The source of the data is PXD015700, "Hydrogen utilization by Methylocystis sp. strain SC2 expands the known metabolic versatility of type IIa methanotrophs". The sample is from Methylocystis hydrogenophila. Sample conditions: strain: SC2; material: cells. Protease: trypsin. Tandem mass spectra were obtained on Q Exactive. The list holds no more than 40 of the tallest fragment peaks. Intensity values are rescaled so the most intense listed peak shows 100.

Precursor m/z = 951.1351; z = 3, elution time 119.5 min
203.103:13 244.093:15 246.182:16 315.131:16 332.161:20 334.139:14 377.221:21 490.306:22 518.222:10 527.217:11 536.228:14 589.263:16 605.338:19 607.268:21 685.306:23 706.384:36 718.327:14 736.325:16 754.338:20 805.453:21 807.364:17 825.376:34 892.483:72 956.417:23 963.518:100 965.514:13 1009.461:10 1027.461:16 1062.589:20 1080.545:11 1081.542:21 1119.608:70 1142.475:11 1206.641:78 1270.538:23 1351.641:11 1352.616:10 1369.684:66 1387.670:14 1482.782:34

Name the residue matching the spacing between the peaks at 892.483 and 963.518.
The gap amounts to 71.035; the matching residue is alanine (A) at residue mass 71.037.

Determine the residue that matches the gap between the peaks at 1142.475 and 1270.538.
The distance between the peaks is 128.063, which fits the residue mass of glutamine (Q), 128.059.

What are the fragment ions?
246.18  y2
377.22  y3
490.31  y4
605.34  y5
706.38  y6
805.45  y7
892.48  y8
963.52  y9
1062.59  y10
1119.61  y11
1206.64  y12
1369.68  y13
1482.78  y14
203.10  b2
536.23  b5
607.27  b6
754.34  b7
825.38  b8
956.42  b9
1027.46  b10
1142.48  b11
1270.54  b12
332.16  b3-H2O
518.22  b5-H2O
589.26  b6-H2O
736.33  b7-H2O
807.36  b8-H2O
244.09  internal DQ
315.13  internal ADQ
334.14  internal FAD

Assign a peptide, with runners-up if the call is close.
TTFADAFAMADQVLYSGVASVTDLMVK
Estimated probability: 99%